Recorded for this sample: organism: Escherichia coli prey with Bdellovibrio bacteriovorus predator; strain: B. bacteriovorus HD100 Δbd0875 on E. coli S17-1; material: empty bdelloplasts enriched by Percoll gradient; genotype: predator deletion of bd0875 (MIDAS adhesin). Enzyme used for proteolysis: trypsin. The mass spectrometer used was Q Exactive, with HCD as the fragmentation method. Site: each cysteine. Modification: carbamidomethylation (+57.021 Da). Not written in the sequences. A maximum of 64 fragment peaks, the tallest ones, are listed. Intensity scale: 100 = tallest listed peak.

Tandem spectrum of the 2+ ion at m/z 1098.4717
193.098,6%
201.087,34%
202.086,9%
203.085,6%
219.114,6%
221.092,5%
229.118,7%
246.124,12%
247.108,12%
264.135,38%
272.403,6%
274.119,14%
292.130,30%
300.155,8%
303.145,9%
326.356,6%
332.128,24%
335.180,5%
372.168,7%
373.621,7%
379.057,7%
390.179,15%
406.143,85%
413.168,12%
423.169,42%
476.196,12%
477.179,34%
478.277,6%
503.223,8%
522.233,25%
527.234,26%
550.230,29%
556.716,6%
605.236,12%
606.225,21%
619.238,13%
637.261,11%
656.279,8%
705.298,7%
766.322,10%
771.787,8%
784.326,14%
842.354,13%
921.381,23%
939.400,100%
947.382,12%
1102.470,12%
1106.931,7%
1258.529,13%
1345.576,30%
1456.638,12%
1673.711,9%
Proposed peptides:
#1 QYMAEVESGVYPGEEHSFH (confident, 99%)
Calculated monoisotopic mass: 2194.9266 Da | Backbone bonds with an ion: 11 of 18 | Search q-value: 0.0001 | Observed mass: 2194.929 Da
Interpreted peaks:
303.145	y2
390.179	y3
527.234	y4
656.279	y5
842.354	y7
939.400	y8
1102.470	y9
1258.529	y11
1345.576	y12
292.130	b2
423.169	b3
372.168	y3-H2O
1456.638	y13-H2O
274.119	b2-H2O
406.143	b3-NH3
476.196	b4-H2O
477.179	b4-NH3
605.236	b5-H2O
606.225	b5-NH3
705.298	b6-NH3
921.381	b8-NH3
264.135	a2
201.087	internal AE
203.085	internal MA
229.118	internal EV
300.155	internal AEV
332.128	internal MAE
413.168	internal PGEE
550.230	internal PGEEH
637.261	internal PGEEHS